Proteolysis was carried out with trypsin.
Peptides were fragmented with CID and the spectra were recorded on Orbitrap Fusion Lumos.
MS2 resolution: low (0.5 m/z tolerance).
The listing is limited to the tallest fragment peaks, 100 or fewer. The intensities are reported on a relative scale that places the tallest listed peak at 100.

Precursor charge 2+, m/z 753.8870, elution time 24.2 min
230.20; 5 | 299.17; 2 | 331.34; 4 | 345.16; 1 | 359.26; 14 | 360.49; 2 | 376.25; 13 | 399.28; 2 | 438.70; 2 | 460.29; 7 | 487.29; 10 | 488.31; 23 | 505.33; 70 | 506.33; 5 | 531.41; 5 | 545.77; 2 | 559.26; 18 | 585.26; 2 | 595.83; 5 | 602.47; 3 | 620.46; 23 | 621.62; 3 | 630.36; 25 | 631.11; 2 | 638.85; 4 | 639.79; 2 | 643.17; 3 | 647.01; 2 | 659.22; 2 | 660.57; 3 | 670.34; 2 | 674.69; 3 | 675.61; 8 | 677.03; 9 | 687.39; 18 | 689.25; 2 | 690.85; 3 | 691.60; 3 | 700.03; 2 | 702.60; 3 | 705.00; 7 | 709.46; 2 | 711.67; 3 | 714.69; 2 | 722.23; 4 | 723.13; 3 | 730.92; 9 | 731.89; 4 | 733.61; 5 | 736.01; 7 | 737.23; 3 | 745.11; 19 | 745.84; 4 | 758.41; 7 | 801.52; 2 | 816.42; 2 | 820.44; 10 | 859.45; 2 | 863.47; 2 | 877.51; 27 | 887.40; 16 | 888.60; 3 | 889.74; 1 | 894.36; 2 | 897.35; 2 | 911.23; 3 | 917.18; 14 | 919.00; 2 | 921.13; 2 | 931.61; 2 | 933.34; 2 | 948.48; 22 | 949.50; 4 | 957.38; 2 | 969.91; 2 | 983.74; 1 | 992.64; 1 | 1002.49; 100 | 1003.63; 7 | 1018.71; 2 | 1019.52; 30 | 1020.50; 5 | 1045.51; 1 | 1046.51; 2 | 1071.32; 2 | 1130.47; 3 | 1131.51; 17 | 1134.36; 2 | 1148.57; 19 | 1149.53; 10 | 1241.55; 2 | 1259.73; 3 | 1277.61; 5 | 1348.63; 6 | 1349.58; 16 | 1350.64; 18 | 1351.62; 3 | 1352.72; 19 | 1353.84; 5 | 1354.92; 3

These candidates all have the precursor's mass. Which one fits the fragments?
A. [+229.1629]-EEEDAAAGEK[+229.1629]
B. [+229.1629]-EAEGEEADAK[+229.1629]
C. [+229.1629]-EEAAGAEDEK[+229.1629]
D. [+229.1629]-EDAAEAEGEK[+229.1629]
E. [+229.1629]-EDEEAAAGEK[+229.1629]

The answer is [+229.1629]-EEAAGAEDEK[+229.1629], option C.

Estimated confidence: 99%
Identified fragments:
* 1002.49 = b8
* 505.33 = y2
* 1019.52 = y8
* 877.51 = y6
* 630.36 = b4
* 620.46 = y3
* 488.31 = b2
* 948.48 = y7
* 745.11 = precursor-H2O 2+
* 1148.57 = y9
* 687.39 = b5
* 559.26 = b3
* 1131.51 = b9
* 887.40 = b7
* 359.26 = b1
* 376.25 = y1
* 1149.53 = y9 isotope
* 487.29 = y2-H2O
* 820.44 = y5
* 758.41 = b6
* 1003.63 = b8 isotope
* 460.29 = a2
* 531.41 = a3
* 506.33 = y2 isotope
* 1020.50 = y8 isotope
* 331.34 = a1
* 949.50 = y7 isotope
* 621.62 = y3 isotope
* 888.60 = b7 isotope
* 1130.47 = y9-H2O